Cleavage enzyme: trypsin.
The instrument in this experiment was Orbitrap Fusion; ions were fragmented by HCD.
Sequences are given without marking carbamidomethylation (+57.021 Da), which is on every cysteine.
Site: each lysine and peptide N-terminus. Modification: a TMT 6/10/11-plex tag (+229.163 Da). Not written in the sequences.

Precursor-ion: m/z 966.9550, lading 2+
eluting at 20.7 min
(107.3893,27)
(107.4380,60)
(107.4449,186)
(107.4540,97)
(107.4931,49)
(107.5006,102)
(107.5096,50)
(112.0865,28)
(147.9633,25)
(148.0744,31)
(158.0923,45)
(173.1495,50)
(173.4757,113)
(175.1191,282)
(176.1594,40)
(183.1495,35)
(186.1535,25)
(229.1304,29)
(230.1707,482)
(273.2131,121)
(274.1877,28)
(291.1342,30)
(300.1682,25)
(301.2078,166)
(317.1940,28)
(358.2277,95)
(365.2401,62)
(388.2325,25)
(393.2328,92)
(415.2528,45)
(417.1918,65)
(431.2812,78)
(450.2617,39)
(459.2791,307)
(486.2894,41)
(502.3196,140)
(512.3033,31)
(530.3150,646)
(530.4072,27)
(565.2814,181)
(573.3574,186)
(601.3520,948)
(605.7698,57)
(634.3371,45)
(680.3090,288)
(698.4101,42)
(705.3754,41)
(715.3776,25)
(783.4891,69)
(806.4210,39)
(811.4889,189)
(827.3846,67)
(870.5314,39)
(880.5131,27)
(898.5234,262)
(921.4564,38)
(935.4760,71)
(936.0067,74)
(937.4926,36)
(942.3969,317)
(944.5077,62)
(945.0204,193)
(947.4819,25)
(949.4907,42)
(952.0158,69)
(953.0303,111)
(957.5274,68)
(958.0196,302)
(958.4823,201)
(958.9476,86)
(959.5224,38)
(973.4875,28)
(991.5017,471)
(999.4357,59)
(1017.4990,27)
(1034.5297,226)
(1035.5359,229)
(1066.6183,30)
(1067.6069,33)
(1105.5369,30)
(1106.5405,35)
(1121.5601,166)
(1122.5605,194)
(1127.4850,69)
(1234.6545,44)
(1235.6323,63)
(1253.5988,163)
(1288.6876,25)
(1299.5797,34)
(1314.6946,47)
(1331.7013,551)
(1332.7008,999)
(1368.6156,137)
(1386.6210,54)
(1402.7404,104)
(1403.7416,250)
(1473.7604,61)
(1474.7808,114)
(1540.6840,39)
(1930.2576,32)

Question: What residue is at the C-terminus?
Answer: R, that is, arginine.

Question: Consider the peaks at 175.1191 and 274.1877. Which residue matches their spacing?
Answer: Taking the difference yields 99.0686, in agreement with valine (V), residue mass 99.0684.

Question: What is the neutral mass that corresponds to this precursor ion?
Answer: The m/z less the proton mass (1.00728), all multiplied by 2, is 1931.895 Da.

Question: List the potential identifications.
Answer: YGDDFDGQTASLCVR - 0.99

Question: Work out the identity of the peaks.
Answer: 175.1191 = y1; 274.1877 = y2; 634.3371 = y5; 705.3754 = y6; 806.4210 = y7; 991.5017 = y9; 1106.5405 = y10; 1253.5988 = y11; 1368.6156 = y12; 1540.6840 = y14; 393.2328 = b1; 450.2617 = b2; 565.2814 = b3; 680.3090 = b4; 827.3846 = b5; 942.3969 = b6; 999.4357 = b7; 1127.4850 = b8; 1299.5797 = b10; 1386.6210 = b11; 158.0923 = y1-NH3; 417.1918 = y3-NH3; 973.4875 = y9-H2O; 365.2401 = a1; 112.0865 = immonium R-NH3; 230.1707 = cleaved tag

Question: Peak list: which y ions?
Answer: y1, y2, y5, y6, y7, y9, y10, y11, y12 and y14.